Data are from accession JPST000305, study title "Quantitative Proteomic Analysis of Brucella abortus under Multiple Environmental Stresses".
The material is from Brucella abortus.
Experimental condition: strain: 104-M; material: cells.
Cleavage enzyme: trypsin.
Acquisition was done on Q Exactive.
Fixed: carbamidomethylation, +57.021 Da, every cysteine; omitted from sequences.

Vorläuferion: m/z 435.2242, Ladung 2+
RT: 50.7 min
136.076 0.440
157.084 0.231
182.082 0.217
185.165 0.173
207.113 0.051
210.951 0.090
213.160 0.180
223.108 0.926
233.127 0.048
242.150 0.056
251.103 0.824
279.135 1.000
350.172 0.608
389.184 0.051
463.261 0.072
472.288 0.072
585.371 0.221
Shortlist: {"SYVLQPY": "99%"}
Calculated monoisotopic mass: 868.4331 Da; Explained intensity: 86%; Cleavages seen: 5 of 6; Protein's organism: Brucella abortus; Specificity: one end was not made by the enzyme
Explained peaks:
y1 182.082
y2 279.135
b2 251.103
b3 350.172
b4 463.261
y3-H2O 389.184
a2 223.108
internal VL-CO 185.165
internal VL 213.160
internal LQ 242.150
imm. Y 136.076